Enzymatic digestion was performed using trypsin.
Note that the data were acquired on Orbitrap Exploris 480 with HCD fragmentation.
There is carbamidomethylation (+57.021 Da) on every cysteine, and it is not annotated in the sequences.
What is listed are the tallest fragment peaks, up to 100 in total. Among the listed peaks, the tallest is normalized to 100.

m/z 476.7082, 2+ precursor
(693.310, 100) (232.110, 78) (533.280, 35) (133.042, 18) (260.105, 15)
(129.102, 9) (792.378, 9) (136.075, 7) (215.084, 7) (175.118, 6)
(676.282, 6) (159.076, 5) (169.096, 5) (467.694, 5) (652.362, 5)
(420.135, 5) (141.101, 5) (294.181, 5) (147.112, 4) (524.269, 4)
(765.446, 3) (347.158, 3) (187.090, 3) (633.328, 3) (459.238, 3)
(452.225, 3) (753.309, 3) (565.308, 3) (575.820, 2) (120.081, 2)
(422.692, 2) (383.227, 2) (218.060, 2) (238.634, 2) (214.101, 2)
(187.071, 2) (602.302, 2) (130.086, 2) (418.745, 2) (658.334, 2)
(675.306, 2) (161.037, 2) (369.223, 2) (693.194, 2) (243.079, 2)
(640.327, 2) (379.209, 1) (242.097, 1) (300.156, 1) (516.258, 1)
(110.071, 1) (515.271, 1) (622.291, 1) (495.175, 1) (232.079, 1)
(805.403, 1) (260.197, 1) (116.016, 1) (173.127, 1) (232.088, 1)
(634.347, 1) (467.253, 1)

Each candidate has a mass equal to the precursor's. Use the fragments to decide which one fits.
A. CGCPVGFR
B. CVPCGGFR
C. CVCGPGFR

CVCGPGFR, candidate C. The b and y ions that match come to 4 for A, 6 for B and 9 for C.

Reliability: 99%
Matched peaks:
imm(F) 120.081
a1 133.042
y1 175.118
int CG 218.060
a2 232.110
y4^2 238.634
b2-H2O 242.097
b2 260.105
y6^2 347.158
y3 379.209
b3 420.135
y5-NH3 516.258
y5 533.280
y6-NH3 676.282
y6 693.310
y7 792.378
Probable co-eluting peptide: DALKTEFK [z=2] - y1 147.112, b2 187.071, y2 294.181, b3 300.156, y4 524.269, y5 652.362, b6 658.334, y6 765.446, b7 805.403